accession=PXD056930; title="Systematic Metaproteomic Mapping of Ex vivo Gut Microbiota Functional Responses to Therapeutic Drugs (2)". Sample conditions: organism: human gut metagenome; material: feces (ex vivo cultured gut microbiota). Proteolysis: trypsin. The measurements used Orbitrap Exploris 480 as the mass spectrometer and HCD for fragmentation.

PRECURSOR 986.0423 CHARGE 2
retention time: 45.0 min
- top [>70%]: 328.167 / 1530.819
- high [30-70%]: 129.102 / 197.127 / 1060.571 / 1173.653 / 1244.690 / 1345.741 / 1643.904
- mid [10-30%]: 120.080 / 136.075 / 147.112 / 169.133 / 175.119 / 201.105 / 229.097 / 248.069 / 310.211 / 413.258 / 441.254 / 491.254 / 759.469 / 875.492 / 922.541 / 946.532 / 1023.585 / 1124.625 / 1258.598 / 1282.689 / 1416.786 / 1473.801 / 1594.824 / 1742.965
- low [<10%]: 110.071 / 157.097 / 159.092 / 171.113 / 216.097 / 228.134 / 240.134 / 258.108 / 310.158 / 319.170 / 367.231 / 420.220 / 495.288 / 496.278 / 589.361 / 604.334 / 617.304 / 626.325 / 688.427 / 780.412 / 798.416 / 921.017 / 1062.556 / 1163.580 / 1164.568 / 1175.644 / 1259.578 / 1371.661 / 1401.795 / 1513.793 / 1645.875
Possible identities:
  MPVIGGATALNAGTLIATGSR (confidence 0.99)
Mods: none; Molecular formula: C84H147N25O27S; Mass error: +4.1 ppm; Backbone bonds with an ion: 16 of 20; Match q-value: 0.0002; Observed mass: 1970.070 Da; Residues the ladder does not order: M1-P2, G13-L15, G19-S20
Fragment annotation:
m/z 169.133: internal PV-CO
m/z 171.113: internal IG
m/z 175.119: y1
m/z 197.127: internal PV
m/z 201.105: a2
m/z 228.134: internal LN
m/z 229.097: b2
m/z 310.158: b3-H2O
m/z 310.211: internal PVI
m/z 319.170: y3
m/z 328.167: b3
m/z 367.231: internal PVIG
m/z 413.258: a4
m/z 420.220: y4
m/z 441.254: b4
m/z 491.254: y5
m/z 495.288: internal PVIGGA
m/z 604.334: y6
m/z 626.325: b7
m/z 780.412: b9-H2O
m/z 798.416: b9
m/z 875.492: y9
m/z 946.532: y10
m/z 1060.571: y11
m/z 1173.653: y12
m/z 1244.690: y13
m/z 1345.741: y14
m/z 1416.786: y15
m/z 1473.801: y16
m/z 1513.793: y17-NH3
m/z 1530.819: y17
m/z 1643.904: y18
m/z 1742.965: y19